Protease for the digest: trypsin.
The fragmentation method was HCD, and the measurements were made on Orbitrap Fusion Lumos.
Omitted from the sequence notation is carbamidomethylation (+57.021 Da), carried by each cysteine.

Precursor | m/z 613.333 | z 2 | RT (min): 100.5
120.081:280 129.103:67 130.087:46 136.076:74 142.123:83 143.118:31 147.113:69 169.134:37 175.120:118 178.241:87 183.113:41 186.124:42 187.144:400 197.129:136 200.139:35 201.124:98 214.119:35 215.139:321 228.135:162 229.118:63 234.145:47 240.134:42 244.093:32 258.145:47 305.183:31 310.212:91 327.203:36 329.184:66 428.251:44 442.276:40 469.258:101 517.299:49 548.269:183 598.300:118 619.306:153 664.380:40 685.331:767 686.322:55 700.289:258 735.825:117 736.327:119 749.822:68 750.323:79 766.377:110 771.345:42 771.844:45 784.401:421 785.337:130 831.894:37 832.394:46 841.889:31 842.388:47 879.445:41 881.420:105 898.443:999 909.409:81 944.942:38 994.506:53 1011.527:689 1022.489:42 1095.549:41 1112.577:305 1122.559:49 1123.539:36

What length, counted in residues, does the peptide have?
10 residues.

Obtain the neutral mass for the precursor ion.
(m/z − 1.00728) × 2 = 1224.651 Da.

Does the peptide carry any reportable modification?
No reportable modification.

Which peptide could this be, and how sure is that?
#1 ITINVSEFFR	confident, 99%

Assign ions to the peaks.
{"y1 +R": 175.120, "y3 +FF": 469.258, "y4 +E": 598.300, "y5 +S": 685.331, "y6 +V": 784.401, "y7 +N": 898.443, "y8 +I": 1011.527, "y9 +T": 1112.577, "b2 +IT": 215.139, "y7-NH3": 881.420, "y8-NH3": 994.506, "y9-NH3": 1095.549, "b2-H2O": 197.129, "b3-H2O": 310.212, "a2": 187.144, "internal NV-CO": 186.124, "internal IN-CO": 200.139, "internal NV": 214.119, "internal IN": 228.135, "internal INV": 327.203, "internal TIN": 329.184, "internal TINV": 428.251, "Imm-F": 120.081}

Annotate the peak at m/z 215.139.
m/z 215.139 represents b2, namely the first 2 residues (IT), charge 1+.

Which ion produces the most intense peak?
Ion y7 is the peak at m/z 898.443: the last 7 residues (NVSEFFR), charge 1+.

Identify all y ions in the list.
y1, y3, y4, y5, y6, y7, y8 and y9.